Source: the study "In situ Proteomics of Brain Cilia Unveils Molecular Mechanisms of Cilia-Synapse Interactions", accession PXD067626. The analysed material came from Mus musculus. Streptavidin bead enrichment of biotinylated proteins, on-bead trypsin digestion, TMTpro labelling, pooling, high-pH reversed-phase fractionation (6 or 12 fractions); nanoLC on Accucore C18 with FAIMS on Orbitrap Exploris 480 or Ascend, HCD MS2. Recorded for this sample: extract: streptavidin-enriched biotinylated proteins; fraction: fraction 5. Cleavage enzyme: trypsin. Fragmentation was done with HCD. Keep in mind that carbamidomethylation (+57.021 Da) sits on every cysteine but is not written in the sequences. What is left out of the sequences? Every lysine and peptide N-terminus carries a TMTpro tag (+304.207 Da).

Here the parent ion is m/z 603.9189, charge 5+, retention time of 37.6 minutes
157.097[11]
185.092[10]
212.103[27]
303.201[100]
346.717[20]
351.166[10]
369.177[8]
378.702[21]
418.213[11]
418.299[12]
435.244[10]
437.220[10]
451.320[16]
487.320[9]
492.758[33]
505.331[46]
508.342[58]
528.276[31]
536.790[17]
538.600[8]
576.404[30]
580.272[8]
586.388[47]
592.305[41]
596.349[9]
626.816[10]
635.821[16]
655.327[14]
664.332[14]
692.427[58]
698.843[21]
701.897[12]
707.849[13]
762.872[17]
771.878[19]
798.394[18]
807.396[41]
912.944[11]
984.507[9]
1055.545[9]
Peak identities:
y3^2+ 303.20
y2 508.34
y4 692.43
b8^2+ 592.31
b13^2+ 807.40
b6^2+ 492.76
b7^2+ 528.28
internal PN 212.10
b11-18^2+ 698.84
b4^2+ 378.70
y4^2+ 346.72
b12^2+ 771.88
b13-18^2+ 798.39
b12-18^2+ 762.87
b9^2+ 635.82
y1 451.32
b10-18^2+ 655.33
b10^2+ 664.33
b11^2+ 707.85
y11^2+ 701.90
internal PS-28 157.10
b15^2+ 912.94
internal PS 185.09
b9-18^2+ 626.82
b5^2+ 435.24
b7 1055.55
b6 984.51
y9^2+ 596.35
Sequence: EHANIDAQSGSQAPNPSTTISPGK, firm, 99%
PTMs: only the fixed ones | Molecular formula: C115[13C]14H209N33[15N]4O45 | Monoisotopic mass: 3014.5554 Da | Error: +0.9 ppm | Cleavages seen: 15 of 23 | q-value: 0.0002 | Species: Mus musculus | Order not shown by the fragments: E1-N4, P14-N15, P16-I20